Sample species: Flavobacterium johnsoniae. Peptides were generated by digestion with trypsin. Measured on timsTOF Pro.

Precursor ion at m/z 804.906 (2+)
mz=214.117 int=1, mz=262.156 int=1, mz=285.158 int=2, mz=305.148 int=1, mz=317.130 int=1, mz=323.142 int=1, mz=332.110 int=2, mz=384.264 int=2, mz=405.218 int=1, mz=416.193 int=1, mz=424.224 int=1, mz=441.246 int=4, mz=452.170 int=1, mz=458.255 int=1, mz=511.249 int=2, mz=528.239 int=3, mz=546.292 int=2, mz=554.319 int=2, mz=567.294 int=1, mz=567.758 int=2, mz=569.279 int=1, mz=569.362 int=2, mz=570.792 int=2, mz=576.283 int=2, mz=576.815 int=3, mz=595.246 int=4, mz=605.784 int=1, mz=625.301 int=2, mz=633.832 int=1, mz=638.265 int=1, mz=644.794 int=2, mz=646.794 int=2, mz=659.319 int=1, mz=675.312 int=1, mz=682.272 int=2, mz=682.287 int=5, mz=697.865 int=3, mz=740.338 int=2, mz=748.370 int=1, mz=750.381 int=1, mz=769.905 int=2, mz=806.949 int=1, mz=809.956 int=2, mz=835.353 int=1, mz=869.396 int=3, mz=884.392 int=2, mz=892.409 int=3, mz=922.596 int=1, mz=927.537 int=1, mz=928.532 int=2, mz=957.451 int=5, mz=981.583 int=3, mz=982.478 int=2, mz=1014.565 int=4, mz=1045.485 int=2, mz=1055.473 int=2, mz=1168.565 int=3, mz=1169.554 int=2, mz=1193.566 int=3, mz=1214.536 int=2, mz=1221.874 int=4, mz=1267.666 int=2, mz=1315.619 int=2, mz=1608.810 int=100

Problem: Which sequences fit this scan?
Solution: DVQDHSPIYIFFK
ID confidence: very high
Alternative assignments: none found

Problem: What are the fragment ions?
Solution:
prec 1608.810
b5 595.246
y8 1014.565
y3 441.246
b8 892.409
y11^2+ 697.865
b9^2+ 528.239
b10 1168.565
b9 1055.473
b6 682.272
b10-17^2+ 576.283
y7 isotope 928.532
b11 1315.619
y3-17 424.224
y10^2+ 633.832
y7 927.537

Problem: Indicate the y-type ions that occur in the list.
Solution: y3, y7, y8, y10 and y11.

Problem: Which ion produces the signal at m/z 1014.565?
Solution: m/z 1014.565 is y8: the last 8 residues (SPIYIFFK), charge 1+.

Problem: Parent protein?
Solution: Lipoprotein (SAMN05444388_10480, A0A1M5M831), residues 33 to 45.